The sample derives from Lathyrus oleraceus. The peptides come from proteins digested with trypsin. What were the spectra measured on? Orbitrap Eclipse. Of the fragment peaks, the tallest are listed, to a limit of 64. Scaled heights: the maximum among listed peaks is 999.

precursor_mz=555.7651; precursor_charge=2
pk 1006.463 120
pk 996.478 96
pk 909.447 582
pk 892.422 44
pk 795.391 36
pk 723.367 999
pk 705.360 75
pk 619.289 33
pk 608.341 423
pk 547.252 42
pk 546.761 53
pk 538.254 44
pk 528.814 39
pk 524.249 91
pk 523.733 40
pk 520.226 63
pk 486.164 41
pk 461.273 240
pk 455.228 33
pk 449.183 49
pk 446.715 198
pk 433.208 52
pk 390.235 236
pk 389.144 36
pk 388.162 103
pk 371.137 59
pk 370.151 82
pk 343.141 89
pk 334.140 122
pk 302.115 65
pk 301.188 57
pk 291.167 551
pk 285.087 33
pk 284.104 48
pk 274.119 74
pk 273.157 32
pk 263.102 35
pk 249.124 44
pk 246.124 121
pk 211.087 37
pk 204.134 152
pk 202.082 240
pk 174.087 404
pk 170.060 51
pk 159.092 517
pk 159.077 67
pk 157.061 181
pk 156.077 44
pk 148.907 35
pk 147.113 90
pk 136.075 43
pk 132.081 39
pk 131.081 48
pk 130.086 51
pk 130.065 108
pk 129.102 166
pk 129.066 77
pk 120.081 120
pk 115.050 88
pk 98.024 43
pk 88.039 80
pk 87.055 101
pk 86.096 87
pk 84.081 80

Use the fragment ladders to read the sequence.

The precursor ion (m/z 555.7651, charge 2+) has a neutral mass of 1109.516 Da.

y-ion series, C-terminus onward, starting at 19.018 (water plus a proton):
y1 147.113: +128.095 = K
y2 204.134: +57.021 = G
y3 291.167: +87.033 = S
y4 390.235: +99.068 = V
y5 461.273: +71.038 = A
y6 608.341: +147.068 = F
y7 723.367: +115.026 = D
y8 909.447: +186.080 = W
y9 996.478: +87.031 = S
Step from the last y ion to MH+: 114.04 = N

b ions in order from the N-terminus, measured from a proton (1.007):
b2 202.082: +201.075 = a gap (could be N + S, in either order)
b3 388.162: +186.080 = W

The peptide that matches is NSWDFAVSGK, with a calculated mass of 1109.514 Da.

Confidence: 99%
What each peak is: {"147.113": "y1", "204.134": "y2", "291.167": "y3", "390.235": "y4", "461.273": "y5", "608.341": "y6", "723.367": "y7", "909.447": "y8", "455.228": "y8++", "996.478": "y9", "202.082": "b2", "388.162": "b3", "129.102": "y1-H2O", "130.086": "y1-NH3", "273.157": "y3-H2O", "705.360": "y7-H2O", "892.422": "y8-NH3", "446.715": "y8-NH3++", "370.151": "b3-H2O", "371.137": "b3-NH3", "486.164": "b4-NH3", "87.055": "a1", "174.087": "a2", "546.761": "precursor-H2O++", "547.252": "precursor-NH3++", "246.124": "internal-SW-CO", "263.102": "internal-DF", "274.119": "internal-SW", "302.115": "internal-WD", "334.140": "internal-DFA", "389.144": "internal-SWD", "433.208": "internal-DFAV", "449.183": "internal-WDF", "84.081": "imm(K-NH3)", "88.039": "imm(D)", "120.081": "imm(F)", "159.092": "imm(W)"}